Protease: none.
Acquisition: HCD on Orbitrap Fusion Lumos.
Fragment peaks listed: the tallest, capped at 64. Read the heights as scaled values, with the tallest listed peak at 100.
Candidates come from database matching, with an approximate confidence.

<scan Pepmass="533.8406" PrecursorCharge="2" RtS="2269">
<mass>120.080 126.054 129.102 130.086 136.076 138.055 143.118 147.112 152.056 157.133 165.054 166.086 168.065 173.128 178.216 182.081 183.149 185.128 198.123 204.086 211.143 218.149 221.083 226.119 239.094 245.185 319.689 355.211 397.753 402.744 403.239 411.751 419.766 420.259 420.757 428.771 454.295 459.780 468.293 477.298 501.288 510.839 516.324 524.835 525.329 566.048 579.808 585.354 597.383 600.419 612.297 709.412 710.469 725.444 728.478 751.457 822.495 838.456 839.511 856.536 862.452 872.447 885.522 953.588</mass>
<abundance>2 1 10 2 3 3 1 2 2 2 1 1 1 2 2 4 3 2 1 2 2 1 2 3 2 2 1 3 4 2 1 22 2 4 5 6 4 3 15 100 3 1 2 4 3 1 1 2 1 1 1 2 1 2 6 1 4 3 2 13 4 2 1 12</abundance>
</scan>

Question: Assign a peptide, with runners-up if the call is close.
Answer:
#1 IPQQRKALL (very high)

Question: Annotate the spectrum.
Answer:
mz,ion
157.13,internal AL-CO
183.15,a2
185.13,internal AL
198.12,internal PQ-CO
211.14,b2
226.12,internal PQ
245.19,y2
402.74,b7-H2O 2+
403.24,b7-NH3 2+
411.75,b7 2+
420.26,y7-NH3 2+
428.77,y7 2+
459.78,b8-NH3 2+
468.29,b8 2+
477.30,y8 2+
524.84,precursor-H2O 2+
525.33,precursor-NH3 2+
600.42,y5
709.41,internal PQQRKA
728.48,y6
751.46,b6
822.50,b7
839.51,y7-NH3
856.54,y7
953.59,y8

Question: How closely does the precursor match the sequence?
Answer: By calculation the m/z is 533.8402, which means an error of +0.7 ppm.

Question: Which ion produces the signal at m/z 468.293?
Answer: m/z 468.293 is due to b8 2+, that is, the first 8 residues (IPQQRKAL), charge 2+.

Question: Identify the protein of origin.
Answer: Growth factor receptor-bound protein 10 (GRB10, Q13322), residues 409 to 417.